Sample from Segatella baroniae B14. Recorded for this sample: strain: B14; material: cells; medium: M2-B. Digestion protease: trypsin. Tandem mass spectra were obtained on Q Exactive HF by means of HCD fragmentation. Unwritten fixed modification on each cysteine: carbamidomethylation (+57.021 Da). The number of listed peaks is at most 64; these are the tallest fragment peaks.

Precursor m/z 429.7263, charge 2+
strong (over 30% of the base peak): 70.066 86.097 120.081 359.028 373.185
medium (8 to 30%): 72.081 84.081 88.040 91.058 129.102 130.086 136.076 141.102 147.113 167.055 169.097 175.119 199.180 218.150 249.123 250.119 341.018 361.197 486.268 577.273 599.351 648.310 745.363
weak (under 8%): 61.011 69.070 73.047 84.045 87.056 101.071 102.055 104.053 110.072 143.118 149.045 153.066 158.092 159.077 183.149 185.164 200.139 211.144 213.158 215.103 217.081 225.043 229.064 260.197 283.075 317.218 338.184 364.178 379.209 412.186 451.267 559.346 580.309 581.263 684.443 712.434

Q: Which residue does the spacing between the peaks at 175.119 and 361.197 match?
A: Gap of 186.078 observed, consistent with residue mass 186.079 for tryptophan (W).

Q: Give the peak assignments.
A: {"175.119": "y(1) +R", "361.197": "y(2) +W", "577.273": "y(4) +SE", "648.310": "y(5) +A", "745.363": "y(6) +P", "373.185": "y(6)²⁺", "211.144": "b(2) +IP", "158.092": "y(1)-NH3", "364.178": "y(6)-H2O²⁺", "183.149": "a(2)", "70.066": "imm P", "84.045": "imm E-H2O", "86.097": "imm L/I", "102.055": "imm E"}

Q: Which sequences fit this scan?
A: IPASEWR
Probability correct: 0.98

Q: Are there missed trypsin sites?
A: It has none.